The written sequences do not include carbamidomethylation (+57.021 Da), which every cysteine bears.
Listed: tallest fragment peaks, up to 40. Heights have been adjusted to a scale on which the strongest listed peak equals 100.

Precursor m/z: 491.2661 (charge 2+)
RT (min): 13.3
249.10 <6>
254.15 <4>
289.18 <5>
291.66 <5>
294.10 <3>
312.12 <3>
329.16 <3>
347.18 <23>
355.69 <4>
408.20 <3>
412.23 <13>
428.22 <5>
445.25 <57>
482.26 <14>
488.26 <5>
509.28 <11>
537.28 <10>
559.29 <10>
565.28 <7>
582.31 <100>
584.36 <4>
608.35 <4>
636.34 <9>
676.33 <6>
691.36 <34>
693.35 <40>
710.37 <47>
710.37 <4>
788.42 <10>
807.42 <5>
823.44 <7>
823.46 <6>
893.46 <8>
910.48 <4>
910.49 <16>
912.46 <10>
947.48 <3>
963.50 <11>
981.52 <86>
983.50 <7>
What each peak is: y_4 445.25; y_5 +H 582.31; y_5^2 291.66; y_6 +Q 710.37; y_6^2 355.69; y_7 +L 823.46; y_7^2 412.23; y_8 +S 910.49; b_5 537.28; b_6 +V 636.34; b_8 +GN 807.42; y_3-NH3 329.16; y_4-NH3 428.22; y_5-NH3 565.28; y_6-NH3 693.35; y_6-NH3^2 347.18; y_8-NH3 893.46; b_3-H2O 254.15; b_7-NH3 676.33; a_5 509.28; a_6 608.35; precursor-H2O^2 482.26; precursor 981.52; internal HVGN 408.20
Candidate peptides: {"ASLQHVGNR": "very strong, 99%"}
Modified residues: none; Molecular formula: C40H68N16O13; Calculated mass: 980.5152 Da; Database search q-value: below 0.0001; Source protein: TonB-dependent receptor (CCNA_03574, A0A0H3CDQ6); Order taken from the database: G7-N8

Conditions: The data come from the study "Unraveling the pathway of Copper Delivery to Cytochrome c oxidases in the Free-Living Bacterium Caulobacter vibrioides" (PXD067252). The analysed material came from Caulobacter vibrioides NA1000. The peptides result from digestion with trypsin. MS used: timsTOF Pro.